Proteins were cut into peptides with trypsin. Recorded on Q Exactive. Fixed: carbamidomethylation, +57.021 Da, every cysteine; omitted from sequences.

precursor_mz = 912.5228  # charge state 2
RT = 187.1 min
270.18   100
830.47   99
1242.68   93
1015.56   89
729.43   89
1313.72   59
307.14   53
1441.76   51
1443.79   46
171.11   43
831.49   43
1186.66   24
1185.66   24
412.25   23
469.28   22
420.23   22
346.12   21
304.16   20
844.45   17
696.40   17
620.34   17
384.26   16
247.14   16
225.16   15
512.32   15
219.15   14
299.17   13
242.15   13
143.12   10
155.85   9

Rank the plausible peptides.
VAVLGAAGGIGQPLSLLCK
Confidence in the match: 99%

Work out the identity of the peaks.
143.12 a2, 171.11 b2, 242.15 int. LGA, 270.18 b3, 299.17 int. IGQ, 307.14 y2, 420.23 y3, 620.34 y5, 696.40 b9, 830.47 y7, 1015.56 y9, 1185.66 y11, 1242.68 y12, 1313.72 y13

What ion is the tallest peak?
Identity of m/z 270.18: b3 - the first 3 residues (VAV), charge 1+.

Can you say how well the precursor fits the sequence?
theoretical_mz=912.5242; error=-1.6 ppm.